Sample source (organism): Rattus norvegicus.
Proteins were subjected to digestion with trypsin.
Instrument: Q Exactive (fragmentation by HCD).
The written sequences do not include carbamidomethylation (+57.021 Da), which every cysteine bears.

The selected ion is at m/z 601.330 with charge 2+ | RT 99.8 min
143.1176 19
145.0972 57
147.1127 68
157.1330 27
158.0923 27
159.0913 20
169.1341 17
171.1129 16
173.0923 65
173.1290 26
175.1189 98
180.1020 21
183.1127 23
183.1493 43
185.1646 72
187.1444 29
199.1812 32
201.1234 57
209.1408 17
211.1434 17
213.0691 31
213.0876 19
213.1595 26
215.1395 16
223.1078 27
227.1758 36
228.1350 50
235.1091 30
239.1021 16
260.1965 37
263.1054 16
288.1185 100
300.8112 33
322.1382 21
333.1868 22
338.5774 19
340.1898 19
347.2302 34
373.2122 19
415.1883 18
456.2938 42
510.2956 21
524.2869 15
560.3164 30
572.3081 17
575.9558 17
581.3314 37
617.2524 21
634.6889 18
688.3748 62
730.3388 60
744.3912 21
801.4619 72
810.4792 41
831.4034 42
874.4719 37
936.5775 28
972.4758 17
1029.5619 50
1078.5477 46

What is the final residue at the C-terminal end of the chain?
Arginine, i.e. R.

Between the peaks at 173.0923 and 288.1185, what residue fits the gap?
Taking the difference yields 115.0262, in agreement with aspartate (D), residue mass 115.0269.

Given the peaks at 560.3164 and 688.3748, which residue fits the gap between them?
For a gap of 128.0584, the match is glutamine (Q), with residue mass 128.0586.

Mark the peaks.
b3	288.1185
y1	175.1189
y7	801.4619
b2	173.0923
y6	688.3748
a2	145.0972
y9	1029.5619
y5	560.3164
y1-17	158.0923
y3	333.1868

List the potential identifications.
TADILQNLTGR (confidence 99%)

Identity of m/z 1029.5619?
The annotation at m/z 1029.5619 is y9, which stands for the last 9 residues (DILQNLTGR), charge 1+.

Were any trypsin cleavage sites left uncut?
It has none.